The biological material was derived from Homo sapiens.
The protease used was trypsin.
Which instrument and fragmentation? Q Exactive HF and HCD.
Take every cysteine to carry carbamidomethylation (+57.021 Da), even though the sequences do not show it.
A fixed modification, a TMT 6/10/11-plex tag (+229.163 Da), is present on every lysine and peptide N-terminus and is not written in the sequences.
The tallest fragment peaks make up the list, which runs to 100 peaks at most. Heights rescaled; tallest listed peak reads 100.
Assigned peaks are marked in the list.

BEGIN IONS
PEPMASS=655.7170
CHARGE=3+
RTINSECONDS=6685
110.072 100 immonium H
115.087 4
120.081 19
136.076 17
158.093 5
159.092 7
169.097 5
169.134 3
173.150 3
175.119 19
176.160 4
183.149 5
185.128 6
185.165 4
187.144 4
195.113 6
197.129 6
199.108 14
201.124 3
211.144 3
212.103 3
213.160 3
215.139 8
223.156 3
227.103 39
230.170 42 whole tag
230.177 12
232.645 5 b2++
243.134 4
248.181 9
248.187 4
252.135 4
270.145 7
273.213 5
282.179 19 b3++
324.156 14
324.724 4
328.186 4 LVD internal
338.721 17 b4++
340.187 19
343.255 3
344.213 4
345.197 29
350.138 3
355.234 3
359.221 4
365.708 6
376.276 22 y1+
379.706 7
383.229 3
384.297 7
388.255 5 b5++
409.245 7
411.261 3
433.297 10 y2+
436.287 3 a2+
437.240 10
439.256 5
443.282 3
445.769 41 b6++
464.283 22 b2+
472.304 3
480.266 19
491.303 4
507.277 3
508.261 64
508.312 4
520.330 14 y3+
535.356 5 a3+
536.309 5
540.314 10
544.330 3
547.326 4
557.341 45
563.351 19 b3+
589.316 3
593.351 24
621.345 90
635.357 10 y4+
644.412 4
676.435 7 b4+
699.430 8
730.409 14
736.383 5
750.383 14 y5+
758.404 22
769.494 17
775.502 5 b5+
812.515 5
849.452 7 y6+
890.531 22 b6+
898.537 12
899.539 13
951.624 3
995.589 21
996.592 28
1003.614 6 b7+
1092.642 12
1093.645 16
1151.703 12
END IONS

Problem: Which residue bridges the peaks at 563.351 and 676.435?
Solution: The spacing of 113.084 matches leucine or isoleucine (L/I), whose residue mass is 113.084.

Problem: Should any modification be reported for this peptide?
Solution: No reportable modification.

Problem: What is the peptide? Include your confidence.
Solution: PHVLVDLLVDDSGK
P(correct): 0.99

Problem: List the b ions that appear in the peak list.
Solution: b2, b3, b4, b5, b6 and b7.

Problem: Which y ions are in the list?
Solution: y1, y2, y3, y4, y5 and y6.